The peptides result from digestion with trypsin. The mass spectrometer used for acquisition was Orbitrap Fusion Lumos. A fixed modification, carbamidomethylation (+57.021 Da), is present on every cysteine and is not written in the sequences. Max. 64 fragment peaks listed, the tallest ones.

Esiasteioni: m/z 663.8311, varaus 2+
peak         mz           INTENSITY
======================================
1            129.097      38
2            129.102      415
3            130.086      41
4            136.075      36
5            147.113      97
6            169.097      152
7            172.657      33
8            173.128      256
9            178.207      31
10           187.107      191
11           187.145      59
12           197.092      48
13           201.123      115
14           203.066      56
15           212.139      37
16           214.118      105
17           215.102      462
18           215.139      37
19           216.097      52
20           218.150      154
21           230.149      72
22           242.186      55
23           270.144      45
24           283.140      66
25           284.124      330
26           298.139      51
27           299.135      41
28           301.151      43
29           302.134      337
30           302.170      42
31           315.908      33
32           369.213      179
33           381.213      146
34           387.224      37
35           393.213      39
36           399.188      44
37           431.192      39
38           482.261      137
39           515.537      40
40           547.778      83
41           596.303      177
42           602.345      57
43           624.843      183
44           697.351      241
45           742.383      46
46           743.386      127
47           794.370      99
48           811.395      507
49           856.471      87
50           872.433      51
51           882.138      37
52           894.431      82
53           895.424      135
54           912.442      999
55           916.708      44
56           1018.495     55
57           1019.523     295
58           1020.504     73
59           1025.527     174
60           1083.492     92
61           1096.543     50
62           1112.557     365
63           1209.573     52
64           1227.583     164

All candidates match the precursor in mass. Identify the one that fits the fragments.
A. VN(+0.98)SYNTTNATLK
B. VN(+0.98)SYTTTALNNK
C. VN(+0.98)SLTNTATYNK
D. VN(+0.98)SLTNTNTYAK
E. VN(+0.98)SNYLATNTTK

Select D (VN(+0.98)SLTNTNTYAK). Matched b and y fragment ions: 6 for A, 7 for B, 10 for C, 13 for D and 6 for E.

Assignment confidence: high, 99%
Ions assigned:
147.113 y1
218.150 y2
381.213 y3
482.261 y4
596.303 y5
697.351 y6
811.395 y7
912.442 y8
1025.527 y9
1112.557 y10
1227.583 y11
215.102 b2
302.134 b3
129.102 y1-H2O
130.086 y1-NH3
201.123 y2-NH3
794.370 y7-NH3
894.431 y8-H2O
547.778 y10-H2O(2+)
1209.573 y11-H2O
197.092 b2-H2O
284.124 b3-H2O
187.107 a2
187.145 LT-CO internal
203.066 N(+0.98)S internal
215.139 LT internal
216.097 TN internal
302.170 SLT internal
136.075 immonium Y